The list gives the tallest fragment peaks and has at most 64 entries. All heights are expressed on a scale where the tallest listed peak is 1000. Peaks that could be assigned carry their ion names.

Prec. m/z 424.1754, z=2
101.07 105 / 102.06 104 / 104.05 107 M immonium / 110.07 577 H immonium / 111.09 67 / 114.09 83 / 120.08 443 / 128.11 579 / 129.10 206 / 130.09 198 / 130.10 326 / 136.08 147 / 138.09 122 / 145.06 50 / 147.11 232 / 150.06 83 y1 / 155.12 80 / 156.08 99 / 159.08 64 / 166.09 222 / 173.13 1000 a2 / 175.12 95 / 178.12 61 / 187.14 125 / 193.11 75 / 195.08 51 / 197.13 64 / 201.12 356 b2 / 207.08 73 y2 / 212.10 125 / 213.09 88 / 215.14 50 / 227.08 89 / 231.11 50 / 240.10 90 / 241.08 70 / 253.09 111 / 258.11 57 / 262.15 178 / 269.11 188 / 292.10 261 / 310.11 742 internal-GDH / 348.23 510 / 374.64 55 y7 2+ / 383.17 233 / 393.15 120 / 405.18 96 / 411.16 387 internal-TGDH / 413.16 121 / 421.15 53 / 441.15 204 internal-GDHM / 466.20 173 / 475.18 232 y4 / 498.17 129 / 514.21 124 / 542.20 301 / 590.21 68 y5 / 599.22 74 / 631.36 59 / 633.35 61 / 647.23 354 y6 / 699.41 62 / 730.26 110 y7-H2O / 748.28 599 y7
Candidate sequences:
1. VTGDHMGM [firm]
Molecular formula: C33H54N10O12S2 | Calculated monoisotopic mass: 846.3364 Da | Explained intensity: 41% | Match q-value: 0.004 | Neutral mass: 846.336 Da | Peptide ends: one end was not made by the enzyme | Order not shown by the fragments: H5-M6

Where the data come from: The protein sample was treated with trypsin for digestion. The measurements used Q Exactive HF as the mass spectrometer and HCD for fragmentation.